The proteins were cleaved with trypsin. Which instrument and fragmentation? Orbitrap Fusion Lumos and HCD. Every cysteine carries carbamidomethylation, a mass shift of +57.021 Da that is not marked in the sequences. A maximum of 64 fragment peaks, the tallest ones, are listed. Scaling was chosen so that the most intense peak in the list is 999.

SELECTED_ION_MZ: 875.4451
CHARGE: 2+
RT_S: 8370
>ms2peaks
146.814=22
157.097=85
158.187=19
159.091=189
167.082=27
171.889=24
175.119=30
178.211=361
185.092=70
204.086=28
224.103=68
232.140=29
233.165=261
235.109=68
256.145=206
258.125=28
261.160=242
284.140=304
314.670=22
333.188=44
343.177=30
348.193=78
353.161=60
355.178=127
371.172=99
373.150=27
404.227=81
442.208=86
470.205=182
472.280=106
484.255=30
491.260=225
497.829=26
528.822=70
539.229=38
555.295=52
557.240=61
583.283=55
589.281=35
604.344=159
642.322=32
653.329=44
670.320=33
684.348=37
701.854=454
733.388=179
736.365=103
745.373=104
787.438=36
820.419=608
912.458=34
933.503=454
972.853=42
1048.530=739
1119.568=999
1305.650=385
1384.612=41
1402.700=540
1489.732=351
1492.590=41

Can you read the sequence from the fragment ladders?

The precursor has m/z 875.4451 and charge 2+, which gives a neutral mass of 1748.876 Da.

y series from the C-terminal end, starting value H2O + H+ (19.018):
y1 175.119: +156.101 = R
y2 232.140: +57.021 = G
y3 333.188: +101.048 = T
y4 404.227: +71.039 = A
y5 491.260: +87.033 = S
y6 604.344: +113.084 = L/I
y7 733.388: +129.044 = E
y8 820.419: +87.031 = S
y9 933.503: +113.084 = L/I
y10 1048.530: +115.027 = D
y11 1119.568: +71.038 = A
y12 1305.650: +186.082 = W
y13 1402.700: +97.050 = P
y14 1489.732: +87.032 = S
Final y -> MH+: 260.15 = a gap that could be F + L/I

b series, N-terminal residue first, counted from a proton (1.007):
b2 261.160: +260.153 = a gap that could be F + L/I
b3 348.193: +87.033 = S

These singly charged ions give only part of the sequence: [260.153 Da]SPWADLSELSATGR. Any L could be I.

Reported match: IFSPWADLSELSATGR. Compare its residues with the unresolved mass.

260.153: IF, 260.152 by calculation
Calculated mass 1748.873 Da; observed 1748.876 Da.

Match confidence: 99%
Interpreted peaks:
| m/z | ion |
|---|---|
| 157.097 | SP-CO internal |
| 159.091 | W immonium |
| 167.082 | SP-H2O internal |
| 175.119 | y1 |
| 185.092 | SP internal |
| 232.140 | y2 |
| 233.165 | a2 |
| 235.109 | FS internal |
| 256.145 | PW-CO internal |
| 258.125 | WA internal |
| 261.160 | b2 |
| 284.140 | PW internal |
| 333.188 | y3 |
| 348.193 | b3 |
| 353.161 | SPW-H2O internal |
| 355.178 | PWA internal |
| 371.172 | SPW internal |
| 373.150 | WAD internal |
| 404.227 | y4 |
| 442.208 | SPWA internal |
| 470.205 | PWAD internal |
| 491.260 | y5 |
| 604.344 | y6 |
| 653.329 | y12++ |
| 670.320 | PWADLS internal |
| 684.348 | b6-H2O |
| 701.854 | y13++ |
| 733.388 | y7 |
| 736.365 | y14-H2O++ |
| 745.373 | y14++ |
| 820.419 | y8 |
| 912.458 | b8-H2O |
| 933.503 | y9 |
| 1048.530 | y10 |
| 1119.568 | y11 |
| 1305.650 | y12 |
| 1402.700 | y13 |
| 1489.732 | y14 |